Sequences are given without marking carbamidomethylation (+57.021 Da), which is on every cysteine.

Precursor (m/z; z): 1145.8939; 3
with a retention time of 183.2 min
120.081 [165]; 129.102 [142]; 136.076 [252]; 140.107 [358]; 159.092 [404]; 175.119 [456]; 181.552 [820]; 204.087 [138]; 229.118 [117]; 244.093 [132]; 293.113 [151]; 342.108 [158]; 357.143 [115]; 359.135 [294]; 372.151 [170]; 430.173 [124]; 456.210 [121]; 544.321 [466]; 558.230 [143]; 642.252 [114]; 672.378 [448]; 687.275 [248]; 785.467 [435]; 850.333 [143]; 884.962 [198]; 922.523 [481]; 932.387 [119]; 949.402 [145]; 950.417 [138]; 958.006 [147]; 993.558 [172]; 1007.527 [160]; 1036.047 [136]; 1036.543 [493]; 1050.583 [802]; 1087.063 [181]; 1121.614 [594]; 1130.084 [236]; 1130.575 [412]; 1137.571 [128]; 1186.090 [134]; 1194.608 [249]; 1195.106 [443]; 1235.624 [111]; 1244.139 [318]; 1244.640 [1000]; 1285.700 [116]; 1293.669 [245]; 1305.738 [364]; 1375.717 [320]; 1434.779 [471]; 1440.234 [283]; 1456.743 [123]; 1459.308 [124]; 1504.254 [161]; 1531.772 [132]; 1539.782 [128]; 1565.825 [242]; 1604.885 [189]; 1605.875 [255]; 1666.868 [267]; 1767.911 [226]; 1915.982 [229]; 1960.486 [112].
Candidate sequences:
* WGDAGAEYVVESTGVFTTMEK(prop)AGAHLQGGAK(prop)R (90%)
Calculated mass: 3434.6565 Da
Matched intensity: 59%
Protein's organism: Homo sapiens
Observed mass: 3434.660 Da
Residues the ladder does not order: W1-D3, G5-A6, S12-T13, G28-K31
Fragment annotation: {"1050.583": "y10", "1121.614": "y11", "922.523": "y8", "1434.779": "y13", "544.321": "y5", "175.119": "y1", "672.378": "y6", "1195.106": "y22++ isotope", "785.467": "y7", "159.092": "Imm-W", "1305.738": "y12", "1244.139": "y23++", "359.135": "b3", "1666.868": "y15", "136.076": "Imm-Y", "1194.608": "y22++", "687.275": "b7", "1293.669": "y24++", "1565.825": "y14", "1130.084": "y21++", "1767.911": "y16", "993.558": "y9", "120.081": "Imm-F", "1007.527": "y18++", "293.113": "internal EY", "958.006": "y17++", "949.402": "b9", "850.333": "b8", "558.230": "b6", "1036.047": "y19++", "1186.090": "y22-NH3++", "244.093": "internal GDA", "430.173": "b4", "229.118": "internal VE", "1235.624": "y23-NH3++"}

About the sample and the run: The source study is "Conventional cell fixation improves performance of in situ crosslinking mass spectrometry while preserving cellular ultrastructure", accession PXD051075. The study covers Escherichia coli and Homo sapiens. Conditions of this sample: strain: A549; material: cells; treatment: no fixation; dose: 1 mM labeling reagent; time: 30 min labeling; medium: Ham's F-12K with 10% FBS. Protein cleavage by trypsin. Fragmentation by HCD; spectra measured on Orbitrap Eclipse.